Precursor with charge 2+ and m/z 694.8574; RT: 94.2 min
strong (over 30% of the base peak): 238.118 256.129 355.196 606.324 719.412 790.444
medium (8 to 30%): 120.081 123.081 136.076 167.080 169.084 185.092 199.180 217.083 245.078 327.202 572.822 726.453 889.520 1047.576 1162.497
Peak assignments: 606.324 (y6), 719.412 (y7), 790.444 (y8), 889.520 (y9), 1047.576 (y11), 572.822 (y12²⁺), 245.078 (b2), 726.453 (y8-CH4SO), 217.083 (a2), 167.080 (internal PS-H2O), 185.092 (internal PS), 238.118 (internal PSA-H2O), 256.129 (internal PSA), 327.202 (internal ALAA), 355.196 (internal PSAV)
Likeliest peptide: DEPSAVALAAM[Oxidation]VAK
Match probability: 0.90
Mods: oxidation on M11 | Theoretical neutral mass: 1387.7017 Da | Precursor mass error: -1.1 ppm | Matched intensity: 81% | Bonds covered: 6 of 13 | Protein match: 4a-hydroxytetrahydrobiopterin dehydratase (CHLRE_01g049000v5, A8HN94) | Position in protein: 142-155 | Taxon: Chlamydomonas reinhardtii | Observed mass: 1387.700 Da | Order taken from the database: D1-E2, S4-A5, A9-K14

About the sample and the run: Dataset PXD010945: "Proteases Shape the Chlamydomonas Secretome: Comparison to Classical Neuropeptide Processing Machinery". Species: Chlamydomonas reinhardtii. Experimental condition: material: soluble secretome of mating gametes; extract: SDS-PAGE gel slice, tryptic digest. Proteolysis: trypsin. Spectra from Orbitrap Fusion.